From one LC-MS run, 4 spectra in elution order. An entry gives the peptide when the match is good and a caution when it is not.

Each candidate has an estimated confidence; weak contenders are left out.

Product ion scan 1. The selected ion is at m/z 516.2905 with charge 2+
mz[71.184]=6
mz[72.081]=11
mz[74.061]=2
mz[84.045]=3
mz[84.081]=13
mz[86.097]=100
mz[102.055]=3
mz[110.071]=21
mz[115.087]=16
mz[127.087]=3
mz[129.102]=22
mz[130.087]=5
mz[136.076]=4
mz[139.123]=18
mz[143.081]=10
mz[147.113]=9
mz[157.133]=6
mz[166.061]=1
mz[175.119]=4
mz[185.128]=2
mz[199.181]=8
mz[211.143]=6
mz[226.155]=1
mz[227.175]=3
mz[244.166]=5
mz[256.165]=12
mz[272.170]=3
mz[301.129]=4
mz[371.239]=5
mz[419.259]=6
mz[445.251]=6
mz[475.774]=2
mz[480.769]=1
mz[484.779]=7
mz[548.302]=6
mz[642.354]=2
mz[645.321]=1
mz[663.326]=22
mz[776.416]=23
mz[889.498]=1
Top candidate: AAILDESGKK
How sure: confident, 99%
Calculated mass: 1030.5659 Da
Protein's organism: Homo sapiens
Peptide ends: one end was not made by the enzyme
Peak annotations:
86.097	immonium L/I
776.416	y7
663.326	y6
129.102	y1-H2O
115.087	a2
84.081	immonium K-NH3
256.165	b3
143.081	b2
147.113	y1
199.181	internal IL-CO
157.133	internal AI-CO
419.259	y4
548.302	y5
445.251	y8^2
130.087	y1-NH3
84.045	immonium E-H2O
227.175	internal IL
102.055	immonium E
185.128	internal AI
889.498	y8
480.769	y9^2
645.321	y6-H2O

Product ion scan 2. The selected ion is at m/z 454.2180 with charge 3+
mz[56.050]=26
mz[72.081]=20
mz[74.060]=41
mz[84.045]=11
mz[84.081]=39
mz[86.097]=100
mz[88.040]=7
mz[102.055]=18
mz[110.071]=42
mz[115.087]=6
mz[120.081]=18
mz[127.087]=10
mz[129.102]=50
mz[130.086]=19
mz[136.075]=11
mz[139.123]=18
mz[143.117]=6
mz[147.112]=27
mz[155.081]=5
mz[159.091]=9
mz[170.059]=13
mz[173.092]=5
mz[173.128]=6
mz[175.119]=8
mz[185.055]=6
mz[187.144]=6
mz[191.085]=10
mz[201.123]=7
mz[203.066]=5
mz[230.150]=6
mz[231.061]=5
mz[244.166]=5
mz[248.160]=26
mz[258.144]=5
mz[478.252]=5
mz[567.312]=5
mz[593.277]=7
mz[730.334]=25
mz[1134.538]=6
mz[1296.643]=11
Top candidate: M(+15.99)AEGIIHDTETK
How sure: fairly confident, 85%
Calculated mass: 1359.6340 Da
Protein's organism: Homo sapiens
Peptide ends: one end was not made by the enzyme
Peak annotations:
86.097	immonium L/I
129.102	y1-H2O
110.071	immonium H
74.060	y1^2
84.081	immonium K-NH3
147.112	y1
248.160	y2
730.334	y6
130.086	y1-NH3
102.055	immonium E
84.045	immonium E-H2O
191.085	a2
593.277	y5
88.040	immonium D
230.150	y2-H2O
567.312	b6-CH4SO
155.081	b2-CH4SO
478.252	y4

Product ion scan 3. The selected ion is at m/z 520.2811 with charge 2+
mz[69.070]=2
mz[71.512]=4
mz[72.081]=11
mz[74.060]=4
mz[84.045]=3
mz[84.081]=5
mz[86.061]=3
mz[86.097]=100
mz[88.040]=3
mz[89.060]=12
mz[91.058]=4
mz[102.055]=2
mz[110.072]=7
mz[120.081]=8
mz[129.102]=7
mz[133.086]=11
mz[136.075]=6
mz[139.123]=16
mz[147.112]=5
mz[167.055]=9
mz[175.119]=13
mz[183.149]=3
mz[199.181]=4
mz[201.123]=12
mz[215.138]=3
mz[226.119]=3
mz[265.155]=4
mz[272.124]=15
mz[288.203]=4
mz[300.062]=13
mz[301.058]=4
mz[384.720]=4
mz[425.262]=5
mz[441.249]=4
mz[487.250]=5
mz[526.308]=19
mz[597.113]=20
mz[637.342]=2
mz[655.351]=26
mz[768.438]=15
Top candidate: (+43.01)-DILETHLR
How sure: leaning, 80%
Peak annotations:
86.097	immonium L/I
655.351	y5
526.308	y4
768.438	y6
272.124	b2
175.119	y1
110.072	immonium H
425.262	y3
384.720	y6^2
74.060	immonium T
288.203	y2
84.045	immonium E-H2O
88.040	immonium D
102.055	immonium E
637.342	y5-H2O

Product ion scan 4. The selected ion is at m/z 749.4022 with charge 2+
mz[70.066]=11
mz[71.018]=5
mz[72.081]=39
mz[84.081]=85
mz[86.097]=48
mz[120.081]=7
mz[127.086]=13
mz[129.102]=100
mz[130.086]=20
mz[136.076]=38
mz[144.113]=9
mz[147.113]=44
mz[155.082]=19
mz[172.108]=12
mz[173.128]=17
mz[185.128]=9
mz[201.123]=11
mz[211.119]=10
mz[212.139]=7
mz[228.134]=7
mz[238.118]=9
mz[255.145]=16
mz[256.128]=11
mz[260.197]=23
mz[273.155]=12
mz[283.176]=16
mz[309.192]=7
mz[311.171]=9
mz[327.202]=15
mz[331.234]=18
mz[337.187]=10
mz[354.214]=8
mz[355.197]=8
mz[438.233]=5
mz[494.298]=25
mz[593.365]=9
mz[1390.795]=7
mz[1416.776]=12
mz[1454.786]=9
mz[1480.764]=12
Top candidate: (+43.01)-KTVTAM(+15.99)DVVYALK
How sure: fairly confident, 90%
Calculated mass: 1496.7909 Da
Protein's organism: Homo sapiens
Peak annotations:
129.102	y1-H2O
84.081	immonium K-NH3
86.097	immonium L/I
147.113	y1
72.081	immonium V
136.076	immonium Y
494.298	y4
260.197	y2
130.086	y1-NH3
331.234	y3
173.128	internal TV-CO
255.145	b2-H2O
172.108	b1
273.155	b2
256.128	b2-NH3
201.123	internal TV
185.128	internal AL
593.365	y5
144.113	a1
355.197	b3-NH3
354.214	b3-H2O

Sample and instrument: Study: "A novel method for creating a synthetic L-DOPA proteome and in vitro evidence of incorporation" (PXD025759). The sample was sourced from Homo sapiens. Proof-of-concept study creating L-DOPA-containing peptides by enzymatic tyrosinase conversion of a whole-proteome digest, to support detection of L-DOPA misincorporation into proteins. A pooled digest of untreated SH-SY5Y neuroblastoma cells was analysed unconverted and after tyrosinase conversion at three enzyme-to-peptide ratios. Experimental condition: strain: SH-SY5Y; material: cell lysate tryptic digest (pooled, untreated cells); treatment: tyrosinase conversion; dose: tyrosinase:peptide 2:1. Protein digestion was performed with trypsin. Instrument used: Q Exactive.